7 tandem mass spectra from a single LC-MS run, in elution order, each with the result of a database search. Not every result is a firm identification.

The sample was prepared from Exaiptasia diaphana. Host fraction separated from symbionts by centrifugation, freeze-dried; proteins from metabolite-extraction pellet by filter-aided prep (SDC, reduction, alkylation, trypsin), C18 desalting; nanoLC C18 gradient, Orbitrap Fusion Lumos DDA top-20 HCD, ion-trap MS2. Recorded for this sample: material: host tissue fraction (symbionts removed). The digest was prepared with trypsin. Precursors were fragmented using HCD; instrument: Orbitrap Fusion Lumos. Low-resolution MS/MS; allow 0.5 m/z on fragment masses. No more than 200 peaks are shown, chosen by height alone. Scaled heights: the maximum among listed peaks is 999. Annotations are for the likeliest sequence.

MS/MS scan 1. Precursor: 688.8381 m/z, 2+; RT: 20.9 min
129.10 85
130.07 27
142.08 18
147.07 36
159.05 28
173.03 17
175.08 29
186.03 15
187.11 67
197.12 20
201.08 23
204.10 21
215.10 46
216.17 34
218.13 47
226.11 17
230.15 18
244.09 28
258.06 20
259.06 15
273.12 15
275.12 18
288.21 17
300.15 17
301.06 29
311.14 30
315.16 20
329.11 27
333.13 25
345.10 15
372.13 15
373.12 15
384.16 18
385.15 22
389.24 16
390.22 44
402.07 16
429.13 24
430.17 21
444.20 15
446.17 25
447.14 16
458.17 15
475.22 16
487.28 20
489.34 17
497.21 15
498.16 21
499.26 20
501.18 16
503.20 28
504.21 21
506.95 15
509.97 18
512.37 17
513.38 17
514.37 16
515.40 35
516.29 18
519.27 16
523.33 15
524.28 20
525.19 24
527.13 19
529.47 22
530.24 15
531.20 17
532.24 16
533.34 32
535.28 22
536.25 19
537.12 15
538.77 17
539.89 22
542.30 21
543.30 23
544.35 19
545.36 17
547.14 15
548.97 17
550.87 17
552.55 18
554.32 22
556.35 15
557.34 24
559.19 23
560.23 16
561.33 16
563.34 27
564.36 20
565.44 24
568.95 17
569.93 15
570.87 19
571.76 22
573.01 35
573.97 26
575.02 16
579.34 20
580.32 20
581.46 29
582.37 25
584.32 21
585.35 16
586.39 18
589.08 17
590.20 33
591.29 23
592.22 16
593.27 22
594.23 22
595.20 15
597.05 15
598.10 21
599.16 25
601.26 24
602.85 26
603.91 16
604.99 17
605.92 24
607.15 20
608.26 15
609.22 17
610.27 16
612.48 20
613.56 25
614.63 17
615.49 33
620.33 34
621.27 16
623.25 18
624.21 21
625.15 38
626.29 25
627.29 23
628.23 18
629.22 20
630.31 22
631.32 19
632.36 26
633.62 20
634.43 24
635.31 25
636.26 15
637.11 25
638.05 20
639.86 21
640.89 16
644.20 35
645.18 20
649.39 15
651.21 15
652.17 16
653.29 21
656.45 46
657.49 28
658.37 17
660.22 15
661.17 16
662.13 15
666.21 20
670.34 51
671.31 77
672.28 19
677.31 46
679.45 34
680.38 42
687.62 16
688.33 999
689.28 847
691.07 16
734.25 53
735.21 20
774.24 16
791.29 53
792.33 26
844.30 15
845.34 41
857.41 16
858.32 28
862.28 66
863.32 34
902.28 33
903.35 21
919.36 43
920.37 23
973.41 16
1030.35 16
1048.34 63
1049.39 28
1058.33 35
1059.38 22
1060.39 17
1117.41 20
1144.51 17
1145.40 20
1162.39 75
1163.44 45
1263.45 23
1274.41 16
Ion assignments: y1 147.07, y2 218.13, y3 333.13, y4 446.17, y5 533.34, y6 620.33, y7 734.25, y8 862.28, y9 1048.34, y10 1162.39, y11 1263.45, y11++ 632.36, b2 215.10, b3 329.11, b7 844.30, y1-H2O 129.10, b2-H2O 197.12, b4-H2O 497.21, b4-NH3 498.16, b5-H2O 625.15, a2 187.11, a3 301.06, y6 13C 621.27, y7 13C 735.21, y8 13C 863.32, y9 13C 1049.39, y10 13C 1163.44
Rank 1: ITNE[Carbamidomethyl]QNSSLDAK
P(correct): 0.70

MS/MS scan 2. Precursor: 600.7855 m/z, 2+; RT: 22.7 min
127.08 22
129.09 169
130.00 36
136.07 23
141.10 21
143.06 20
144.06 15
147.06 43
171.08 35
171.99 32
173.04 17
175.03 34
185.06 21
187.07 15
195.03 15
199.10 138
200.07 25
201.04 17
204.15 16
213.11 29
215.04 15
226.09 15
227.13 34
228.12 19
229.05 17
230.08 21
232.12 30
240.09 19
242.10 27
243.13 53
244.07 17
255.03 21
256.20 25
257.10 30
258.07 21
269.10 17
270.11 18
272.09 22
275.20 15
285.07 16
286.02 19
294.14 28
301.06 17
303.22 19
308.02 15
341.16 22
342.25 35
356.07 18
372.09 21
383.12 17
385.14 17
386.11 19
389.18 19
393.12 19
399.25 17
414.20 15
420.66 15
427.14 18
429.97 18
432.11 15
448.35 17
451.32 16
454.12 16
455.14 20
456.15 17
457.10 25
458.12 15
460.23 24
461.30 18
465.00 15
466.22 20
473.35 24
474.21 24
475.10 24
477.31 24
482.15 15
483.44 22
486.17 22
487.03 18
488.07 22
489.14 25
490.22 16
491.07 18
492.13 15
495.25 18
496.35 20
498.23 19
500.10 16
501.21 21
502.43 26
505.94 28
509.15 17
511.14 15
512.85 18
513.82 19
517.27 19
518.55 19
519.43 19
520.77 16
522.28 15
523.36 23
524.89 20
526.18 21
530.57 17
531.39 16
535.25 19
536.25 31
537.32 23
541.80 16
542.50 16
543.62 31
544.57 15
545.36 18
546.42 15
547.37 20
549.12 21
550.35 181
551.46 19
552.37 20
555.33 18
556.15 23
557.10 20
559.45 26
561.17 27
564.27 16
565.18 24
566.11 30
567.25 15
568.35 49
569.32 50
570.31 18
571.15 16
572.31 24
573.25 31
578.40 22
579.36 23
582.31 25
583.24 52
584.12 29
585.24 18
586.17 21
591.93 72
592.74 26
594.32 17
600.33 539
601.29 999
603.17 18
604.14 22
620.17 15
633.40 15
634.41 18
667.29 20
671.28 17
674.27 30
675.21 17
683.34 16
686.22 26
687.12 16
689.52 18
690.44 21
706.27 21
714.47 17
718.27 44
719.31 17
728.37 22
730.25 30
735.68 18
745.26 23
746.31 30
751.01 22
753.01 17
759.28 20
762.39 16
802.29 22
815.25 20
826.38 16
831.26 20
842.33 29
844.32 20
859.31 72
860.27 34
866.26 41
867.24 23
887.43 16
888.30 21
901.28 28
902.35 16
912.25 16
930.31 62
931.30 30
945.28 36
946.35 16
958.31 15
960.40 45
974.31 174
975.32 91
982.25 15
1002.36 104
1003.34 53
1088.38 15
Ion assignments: y1 175.03, y2 232.12, y3 303.22, y4 489.14, y5 604.14, y6 718.27, y7 831.26, y8 888.30, y9 945.28, y10 1002.36, y11++ 550.35, b2 199.10, b3 256.20, a2 171.08, p-H2O++ 591.93, y6 13C 719.31, y9 13C 946.35, y10 13C 1003.34
Rank 1: TPGGGLNDE[Carbamidomethyl]AGR
P(correct): 0.65
Other contenders: TPGGGLND[Carbamidomethyl]EAGR (prob. 0.05)

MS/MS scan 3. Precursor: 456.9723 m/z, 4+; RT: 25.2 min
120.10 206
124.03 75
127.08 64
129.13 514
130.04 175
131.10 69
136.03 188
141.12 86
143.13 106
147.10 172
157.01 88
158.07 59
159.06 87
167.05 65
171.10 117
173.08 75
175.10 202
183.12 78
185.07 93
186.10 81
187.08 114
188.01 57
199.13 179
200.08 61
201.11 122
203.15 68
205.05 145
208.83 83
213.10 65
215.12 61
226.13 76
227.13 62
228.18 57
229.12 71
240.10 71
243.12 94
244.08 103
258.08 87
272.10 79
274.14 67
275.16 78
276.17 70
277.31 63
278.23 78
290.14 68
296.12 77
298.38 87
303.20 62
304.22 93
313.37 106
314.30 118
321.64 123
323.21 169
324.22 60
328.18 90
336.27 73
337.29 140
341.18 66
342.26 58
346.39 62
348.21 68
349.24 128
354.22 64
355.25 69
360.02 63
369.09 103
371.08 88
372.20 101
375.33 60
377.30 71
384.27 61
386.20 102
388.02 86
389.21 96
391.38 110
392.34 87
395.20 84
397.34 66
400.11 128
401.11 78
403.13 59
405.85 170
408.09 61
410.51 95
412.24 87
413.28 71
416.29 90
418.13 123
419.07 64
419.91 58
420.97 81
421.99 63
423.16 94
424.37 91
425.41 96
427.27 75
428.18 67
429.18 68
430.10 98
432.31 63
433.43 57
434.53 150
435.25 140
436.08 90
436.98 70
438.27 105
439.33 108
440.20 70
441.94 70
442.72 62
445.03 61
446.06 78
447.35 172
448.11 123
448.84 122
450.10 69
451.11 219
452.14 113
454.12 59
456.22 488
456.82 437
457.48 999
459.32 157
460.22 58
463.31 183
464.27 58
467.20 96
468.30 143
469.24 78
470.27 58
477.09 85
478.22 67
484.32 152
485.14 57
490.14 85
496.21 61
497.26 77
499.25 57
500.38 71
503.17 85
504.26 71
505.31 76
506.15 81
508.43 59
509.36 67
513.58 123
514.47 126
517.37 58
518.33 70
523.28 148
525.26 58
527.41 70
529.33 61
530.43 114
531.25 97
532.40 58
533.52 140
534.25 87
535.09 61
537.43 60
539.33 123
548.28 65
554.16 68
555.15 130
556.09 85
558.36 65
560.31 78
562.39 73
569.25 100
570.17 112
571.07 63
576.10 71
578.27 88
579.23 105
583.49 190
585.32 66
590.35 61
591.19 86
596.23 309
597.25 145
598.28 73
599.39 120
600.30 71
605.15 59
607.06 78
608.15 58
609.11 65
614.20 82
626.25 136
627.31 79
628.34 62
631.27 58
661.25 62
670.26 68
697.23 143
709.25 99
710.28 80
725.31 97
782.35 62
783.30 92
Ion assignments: y1 175.10, y2 290.14, y3 418.13, y5 626.25, y7++ 405.85, y8++ 463.31, b2 323.21, b4 523.28, b5 670.26, b7++ 451.11, immonium F 120.10
Rank 1: KH[Carbamidomethyl]EAFETDLAAHQDR
P(correct): 0.50
Other contenders: [Carbamidomethyl]-KHEAFETDLAAHQDR (prob. 0.20)

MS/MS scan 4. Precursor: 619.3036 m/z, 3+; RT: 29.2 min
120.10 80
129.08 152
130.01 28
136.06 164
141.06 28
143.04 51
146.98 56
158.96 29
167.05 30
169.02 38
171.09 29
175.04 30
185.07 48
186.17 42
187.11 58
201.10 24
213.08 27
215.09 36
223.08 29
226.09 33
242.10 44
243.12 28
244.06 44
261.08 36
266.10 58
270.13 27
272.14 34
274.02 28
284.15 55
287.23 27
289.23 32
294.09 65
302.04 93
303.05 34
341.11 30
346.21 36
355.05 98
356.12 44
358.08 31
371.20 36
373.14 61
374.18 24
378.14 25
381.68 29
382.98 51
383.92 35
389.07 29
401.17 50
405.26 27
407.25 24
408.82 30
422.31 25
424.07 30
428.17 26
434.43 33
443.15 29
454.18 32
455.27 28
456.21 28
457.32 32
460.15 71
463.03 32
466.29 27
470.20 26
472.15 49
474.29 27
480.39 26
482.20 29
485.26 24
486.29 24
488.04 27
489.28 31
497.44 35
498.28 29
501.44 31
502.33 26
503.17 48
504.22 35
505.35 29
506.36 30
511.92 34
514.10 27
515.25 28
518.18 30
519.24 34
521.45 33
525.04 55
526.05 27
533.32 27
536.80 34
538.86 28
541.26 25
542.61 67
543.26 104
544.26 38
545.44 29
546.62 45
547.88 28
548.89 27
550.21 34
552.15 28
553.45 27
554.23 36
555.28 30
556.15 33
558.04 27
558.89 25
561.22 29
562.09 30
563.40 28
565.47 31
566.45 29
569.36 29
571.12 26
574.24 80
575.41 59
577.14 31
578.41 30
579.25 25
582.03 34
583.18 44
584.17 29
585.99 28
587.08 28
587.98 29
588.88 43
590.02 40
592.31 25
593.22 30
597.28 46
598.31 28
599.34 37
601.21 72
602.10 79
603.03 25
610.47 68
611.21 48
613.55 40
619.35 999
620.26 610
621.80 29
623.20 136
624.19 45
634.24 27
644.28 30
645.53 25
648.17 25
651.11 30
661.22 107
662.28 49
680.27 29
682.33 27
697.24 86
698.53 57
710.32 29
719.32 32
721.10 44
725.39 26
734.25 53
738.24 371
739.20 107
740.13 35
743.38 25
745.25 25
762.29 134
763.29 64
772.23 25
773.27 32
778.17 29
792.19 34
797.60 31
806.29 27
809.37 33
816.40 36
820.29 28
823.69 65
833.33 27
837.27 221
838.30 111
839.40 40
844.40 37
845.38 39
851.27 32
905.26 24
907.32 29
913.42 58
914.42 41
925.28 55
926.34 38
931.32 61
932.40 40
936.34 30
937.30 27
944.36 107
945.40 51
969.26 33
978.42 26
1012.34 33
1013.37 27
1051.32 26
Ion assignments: y1 146.98, y2 261.08, y3 389.07, y4 503.17, y5 574.24, y6 661.22, y7 762.29, y8 925.28, y9 1012.34, b4 472.15, b5 543.26, b7 697.24, b8 844.40, b9 931.32, b14++ 734.25, y1-H2O 129.08, y2-NH3 244.06, b6-NH3 623.20, b7-NH3 680.27, immonium F 120.10, immonium Y 136.06, b5 13C 544.26, b6-NH3 13C 624.19, y6 13C 662.28, y7 13C 763.29, y8 13C 926.34, b9 13C 932.40, y9 13C 1013.37
Rank 1: [Carbamidomethyl]-KTGQAPGFSYTSANQNK
P(correct): 0.65
Other contenders: K[Carbamidomethyl]TGQAPGFSYTSANQNK (prob. 0.05)

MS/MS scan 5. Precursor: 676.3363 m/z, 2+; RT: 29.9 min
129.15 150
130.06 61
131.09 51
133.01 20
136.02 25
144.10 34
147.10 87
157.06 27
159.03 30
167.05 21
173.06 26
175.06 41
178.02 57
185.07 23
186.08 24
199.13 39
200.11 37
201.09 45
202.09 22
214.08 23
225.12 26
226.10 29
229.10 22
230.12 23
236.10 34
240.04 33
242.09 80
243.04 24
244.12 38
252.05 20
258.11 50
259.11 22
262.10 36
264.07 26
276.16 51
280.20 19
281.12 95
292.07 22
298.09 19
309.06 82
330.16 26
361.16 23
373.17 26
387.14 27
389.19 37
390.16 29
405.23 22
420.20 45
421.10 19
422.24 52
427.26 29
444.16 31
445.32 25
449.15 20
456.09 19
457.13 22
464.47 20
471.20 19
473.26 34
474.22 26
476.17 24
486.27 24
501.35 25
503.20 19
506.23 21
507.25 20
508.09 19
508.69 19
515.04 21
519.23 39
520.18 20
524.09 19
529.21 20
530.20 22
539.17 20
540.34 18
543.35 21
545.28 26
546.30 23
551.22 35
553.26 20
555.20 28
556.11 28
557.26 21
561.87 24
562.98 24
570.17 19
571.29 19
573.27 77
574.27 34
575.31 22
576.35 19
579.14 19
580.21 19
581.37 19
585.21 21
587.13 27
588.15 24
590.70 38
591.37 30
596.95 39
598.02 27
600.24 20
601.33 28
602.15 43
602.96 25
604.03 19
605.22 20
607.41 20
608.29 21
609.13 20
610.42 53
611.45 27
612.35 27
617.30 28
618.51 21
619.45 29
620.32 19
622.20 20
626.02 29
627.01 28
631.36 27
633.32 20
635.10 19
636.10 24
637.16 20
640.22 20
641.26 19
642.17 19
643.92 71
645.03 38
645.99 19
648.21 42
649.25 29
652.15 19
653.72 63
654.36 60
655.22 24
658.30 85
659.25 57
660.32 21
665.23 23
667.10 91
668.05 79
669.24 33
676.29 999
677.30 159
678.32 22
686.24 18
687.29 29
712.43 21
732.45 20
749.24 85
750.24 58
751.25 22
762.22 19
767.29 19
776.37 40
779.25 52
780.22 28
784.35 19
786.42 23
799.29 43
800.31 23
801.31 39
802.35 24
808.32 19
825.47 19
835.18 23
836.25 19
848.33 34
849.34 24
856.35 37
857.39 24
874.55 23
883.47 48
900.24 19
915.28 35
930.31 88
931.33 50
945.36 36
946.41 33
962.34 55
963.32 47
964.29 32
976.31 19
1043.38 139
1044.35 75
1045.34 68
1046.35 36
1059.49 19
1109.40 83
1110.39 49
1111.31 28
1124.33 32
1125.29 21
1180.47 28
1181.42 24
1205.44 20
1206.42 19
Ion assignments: y1 147.10, y2 276.16, y4 420.20, y5 519.23, y6 648.21, y7 749.24, y8 848.33, y9 962.34, y10 1109.40, b2 242.09, b3 389.19, b4 503.20, b5 602.15, b5-NH3 585.21, b6-NH3 686.24, a2 214.08, a3 361.16, p-H2O++ 667.10, y8 13C 849.34, y10 13C 1110.39
Rank 1: LQM[Oxidation]NVTEVGSEK via the M+1 peak
P(correct): 0.99
Protein's organism: Exaiptasia diaphana

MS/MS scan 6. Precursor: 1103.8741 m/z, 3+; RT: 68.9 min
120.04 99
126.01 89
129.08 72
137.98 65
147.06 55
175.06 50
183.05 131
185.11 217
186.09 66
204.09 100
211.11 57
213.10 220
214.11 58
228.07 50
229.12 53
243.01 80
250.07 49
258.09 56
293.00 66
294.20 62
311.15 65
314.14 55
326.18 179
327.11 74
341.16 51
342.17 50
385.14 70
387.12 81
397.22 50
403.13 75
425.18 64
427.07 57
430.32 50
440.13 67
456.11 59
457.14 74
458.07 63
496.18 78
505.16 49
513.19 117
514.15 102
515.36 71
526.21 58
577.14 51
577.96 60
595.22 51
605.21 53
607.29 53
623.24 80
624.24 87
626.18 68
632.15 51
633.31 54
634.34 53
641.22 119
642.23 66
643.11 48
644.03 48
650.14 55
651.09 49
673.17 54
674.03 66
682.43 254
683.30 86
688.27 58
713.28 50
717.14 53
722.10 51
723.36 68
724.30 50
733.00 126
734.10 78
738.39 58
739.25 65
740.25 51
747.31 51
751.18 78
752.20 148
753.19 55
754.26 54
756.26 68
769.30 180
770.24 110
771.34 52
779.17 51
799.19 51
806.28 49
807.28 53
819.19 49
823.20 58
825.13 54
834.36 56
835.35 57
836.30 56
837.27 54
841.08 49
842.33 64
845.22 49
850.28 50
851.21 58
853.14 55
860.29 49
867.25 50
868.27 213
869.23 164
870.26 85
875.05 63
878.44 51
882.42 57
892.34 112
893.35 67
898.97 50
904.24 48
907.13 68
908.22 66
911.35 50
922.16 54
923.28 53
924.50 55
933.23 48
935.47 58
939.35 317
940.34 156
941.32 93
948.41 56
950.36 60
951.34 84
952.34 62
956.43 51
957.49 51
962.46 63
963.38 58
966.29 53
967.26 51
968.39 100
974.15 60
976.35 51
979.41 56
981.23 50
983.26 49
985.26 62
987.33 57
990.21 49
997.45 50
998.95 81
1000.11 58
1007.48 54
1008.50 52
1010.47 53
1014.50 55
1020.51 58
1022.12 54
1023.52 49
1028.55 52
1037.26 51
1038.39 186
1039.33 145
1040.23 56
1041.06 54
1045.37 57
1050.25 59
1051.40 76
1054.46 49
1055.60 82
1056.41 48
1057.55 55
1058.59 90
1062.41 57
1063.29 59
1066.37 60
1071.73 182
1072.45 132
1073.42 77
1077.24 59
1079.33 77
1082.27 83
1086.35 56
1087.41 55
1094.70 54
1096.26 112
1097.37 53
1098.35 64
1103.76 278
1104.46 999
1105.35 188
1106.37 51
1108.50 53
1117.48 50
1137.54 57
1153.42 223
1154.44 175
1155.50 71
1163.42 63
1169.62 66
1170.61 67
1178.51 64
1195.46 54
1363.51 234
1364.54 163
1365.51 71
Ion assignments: y1 147.06, y3 456.11, y4 513.19, y5 641.22, y6 769.30, y7 868.27, y8 939.35, y9 1038.39, y10 1153.42, y12 1363.51, y12++ 682.43, y16++ 892.34, y18++ 1007.48, b2 213.10, b3 326.18, b4 440.13, b9 968.39, b11 1195.46, y4-NH3 496.18, y5-H2O 623.24, b9-H2O 950.36, b11-NH3 1178.51, a2 185.11, immonium F 120.04, y5 13C 642.23, y6 13C 770.24, y8 13C 940.34, y9 13C 1039.33, y10 13C 1154.44, y12 13C 1364.54
Rank 1: VLLNNDGNQQVTTEDGFTPIDVAVQQGH[Carbamidomethyl]DK
P(correct): 0.55
Other contenders: VLLNNDGNQQVTTEDGFTPIDVAVQQGHD[Carbamidomethyl]K (prob. 0.20)

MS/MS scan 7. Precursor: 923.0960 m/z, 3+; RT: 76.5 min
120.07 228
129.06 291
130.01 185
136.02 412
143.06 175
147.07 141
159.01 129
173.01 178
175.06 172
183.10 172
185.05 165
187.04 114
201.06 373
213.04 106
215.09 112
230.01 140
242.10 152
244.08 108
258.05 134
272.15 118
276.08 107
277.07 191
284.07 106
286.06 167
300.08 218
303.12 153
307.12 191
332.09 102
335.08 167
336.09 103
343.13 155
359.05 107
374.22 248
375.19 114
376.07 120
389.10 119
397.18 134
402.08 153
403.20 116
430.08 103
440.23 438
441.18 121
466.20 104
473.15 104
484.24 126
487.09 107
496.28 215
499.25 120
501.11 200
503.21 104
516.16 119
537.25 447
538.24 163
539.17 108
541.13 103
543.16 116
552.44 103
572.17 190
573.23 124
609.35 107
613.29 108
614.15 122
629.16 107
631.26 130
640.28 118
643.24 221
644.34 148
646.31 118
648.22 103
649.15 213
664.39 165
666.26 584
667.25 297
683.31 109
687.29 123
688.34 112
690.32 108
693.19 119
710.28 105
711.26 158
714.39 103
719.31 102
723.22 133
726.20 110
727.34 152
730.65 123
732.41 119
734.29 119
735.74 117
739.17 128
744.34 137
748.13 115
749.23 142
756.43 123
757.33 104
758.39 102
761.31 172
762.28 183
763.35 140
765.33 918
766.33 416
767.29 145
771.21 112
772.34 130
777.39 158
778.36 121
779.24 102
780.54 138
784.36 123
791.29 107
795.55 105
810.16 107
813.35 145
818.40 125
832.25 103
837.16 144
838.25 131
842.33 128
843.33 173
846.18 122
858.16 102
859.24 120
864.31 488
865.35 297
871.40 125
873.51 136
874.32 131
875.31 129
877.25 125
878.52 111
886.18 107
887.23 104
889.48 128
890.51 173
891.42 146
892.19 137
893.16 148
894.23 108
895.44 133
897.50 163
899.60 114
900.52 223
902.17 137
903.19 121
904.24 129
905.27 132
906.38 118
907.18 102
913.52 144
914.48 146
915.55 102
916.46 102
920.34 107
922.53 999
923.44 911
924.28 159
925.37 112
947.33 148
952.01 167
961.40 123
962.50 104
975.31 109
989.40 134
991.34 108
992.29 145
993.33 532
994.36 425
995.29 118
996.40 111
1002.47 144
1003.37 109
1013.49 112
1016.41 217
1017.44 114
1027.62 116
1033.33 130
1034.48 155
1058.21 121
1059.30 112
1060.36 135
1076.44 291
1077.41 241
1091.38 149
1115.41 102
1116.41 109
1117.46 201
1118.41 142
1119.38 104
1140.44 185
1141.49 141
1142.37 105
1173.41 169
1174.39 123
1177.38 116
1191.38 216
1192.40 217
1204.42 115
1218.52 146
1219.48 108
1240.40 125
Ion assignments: y1 175.06, y2 303.12, y3 374.22, y4 537.25, y5 666.26, y6 765.33, y7 864.31, y8 993.33, y9 1140.44, y17++ 1002.47, b2 201.06, b3 300.08, b7 762.28, b9 961.40, b10 1076.44, b15++ 813.35, b6-H2O 631.26, b7-H2O 744.34, a2 173.01, a3 272.15, immonium F 120.07, immonium Y 136.02, y4 13C 538.24, y5 13C 667.25, y6 13C 766.33, y7 13C 865.35, y8 13C 994.36, b10 13C 1077.41, y9 13C 1141.49
Rank 1: EAVDSFIKADDPSSYM[Oxidation]EVVEYAQR via the M+2 peak
P(correct): 0.99
Protein's organism: Exaiptasia diaphana